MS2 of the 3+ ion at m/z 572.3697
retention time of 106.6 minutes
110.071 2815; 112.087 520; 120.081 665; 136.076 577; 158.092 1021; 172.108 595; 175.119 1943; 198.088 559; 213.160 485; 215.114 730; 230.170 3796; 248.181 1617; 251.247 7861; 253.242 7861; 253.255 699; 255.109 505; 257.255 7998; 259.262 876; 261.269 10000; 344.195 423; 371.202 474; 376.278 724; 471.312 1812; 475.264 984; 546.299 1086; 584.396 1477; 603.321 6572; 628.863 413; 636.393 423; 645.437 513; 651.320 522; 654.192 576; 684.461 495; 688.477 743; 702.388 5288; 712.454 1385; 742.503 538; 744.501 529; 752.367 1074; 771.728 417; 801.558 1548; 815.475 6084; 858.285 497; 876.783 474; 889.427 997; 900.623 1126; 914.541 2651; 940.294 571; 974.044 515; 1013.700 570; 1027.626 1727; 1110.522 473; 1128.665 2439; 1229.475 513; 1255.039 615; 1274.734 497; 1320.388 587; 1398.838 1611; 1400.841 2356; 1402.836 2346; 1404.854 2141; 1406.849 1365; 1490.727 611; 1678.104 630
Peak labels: 175.119 -> y1 | 475.264 -> y5 | 546.299 -> y6 | 603.321 -> y7 | 702.388 -> y8 | 815.475 -> y9 | 914.541 -> y10 | 1027.626 -> y11 | 1128.665 -> y12 | 688.477 -> b2 | 801.558 -> b3 | 900.623 -> b4 | 158.092 -> y1-NH3 | 215.114 -> y2-NH3 | 371.202 -> y4-NH3 | 112.087 -> immonium R-NH3 | 230.170 -> intact tag
Possible sequences:
- [TMT6plex]-K[TMT6plex]TLVLVGASGVGR, probability 0.99
Error: +0.1 ppm
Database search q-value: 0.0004
Probable co-eluting peptide: [TMT6plex]-LQLQIHTFNQSR [z=3] - 471.312 -> b2 | 584.396 -> b3 | 651.320 -> y5 | 712.454 -> b4 | 752.367 -> y6 | 889.427 -> y7

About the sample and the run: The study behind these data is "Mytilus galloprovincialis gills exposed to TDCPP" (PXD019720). The biological material was derived from Mytilus galloprovincialis. Recorded for this sample: run type: fraction series; material: gills; mixed conditions: control, solvent control (acetone) and TDCPP 10 µg/L at 7 and 28 days; extract: high pH reversed-phase peptide fraction; fraction: fraction 8. Digestion of the proteins employed trypsin. Acquisition instrument: LTQ Orbitrap Elite.